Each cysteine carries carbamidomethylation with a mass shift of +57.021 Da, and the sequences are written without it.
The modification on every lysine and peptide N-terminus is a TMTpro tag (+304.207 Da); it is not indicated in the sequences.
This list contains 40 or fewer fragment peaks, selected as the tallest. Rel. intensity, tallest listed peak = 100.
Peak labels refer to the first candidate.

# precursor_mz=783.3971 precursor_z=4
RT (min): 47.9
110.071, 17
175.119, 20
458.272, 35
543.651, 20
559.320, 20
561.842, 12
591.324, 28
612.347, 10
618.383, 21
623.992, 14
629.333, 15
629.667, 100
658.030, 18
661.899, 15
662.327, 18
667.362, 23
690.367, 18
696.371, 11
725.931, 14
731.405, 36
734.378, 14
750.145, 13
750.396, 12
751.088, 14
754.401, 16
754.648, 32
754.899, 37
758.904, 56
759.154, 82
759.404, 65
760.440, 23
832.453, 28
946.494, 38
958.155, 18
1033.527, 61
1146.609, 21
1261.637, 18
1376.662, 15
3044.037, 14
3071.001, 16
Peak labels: precursor-H3PO4⁴⁺+i at 759.154, precursor-H3PO4⁴⁺+2i at 759.404, y10 at 1033.527, precursor-H3PO4⁴⁺ at 758.904, y9 at 946.494, y7 at 731.405, y4 at 458.272, y8 at 832.453, b9-H3PO4²⁺ at 760.440, y11 at 1146.609, b6²⁺ at 618.383, y1 at 175.119, y5 at 559.320, y12 at 1261.637, b12³⁺ at 662.327, imm H at 110.071, b7²⁺ at 661.899, y13 at 1376.662, b8²⁺ at 725.931, b5²⁺ at 561.842, y6-H2O at 612.347
Ranked matches:
- QKEAGLSQS(ph)HDDLSNTTATPSVR | very strong, 98%
Modified residues: phosphorylation on S9 | Chemical formula: C115[13C]14H215N34[15N]4O49P | Monoisotopic mass: 3129.5589 Da | Error: +0.1 ppm | Share of listed intensity explained: 59% | Backbone bonds with an ion: 14 of 22 | Precursor neutral mass: 3129.559 Da | Residues the ladder does not order: Q1-G5, S9-H10, T17-A18, P20-V22

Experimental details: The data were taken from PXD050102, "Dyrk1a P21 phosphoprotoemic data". The analysed material came from Mus musculus. The study characterises knock-in mice carrying a human autism-linked Dyrk1a frameshift mutation (I48K) and tests whether early chronic lithium treatment rescues their phenotypes. Whole-brain phospho-proteomes were compared between wild-type and mutant mice, vehicle- or lithium-treated, at postnatal day 21. Only two fraction runs are deposited, so each run likely holds several conditions. The sample: material: whole brain; time: postnatal day 21; extract: phosphopeptide immunoaffinity enrichment. Enzyme used for proteolysis: trypsin. MS instrument: Orbitrap Fusion | fragmentation: HCD.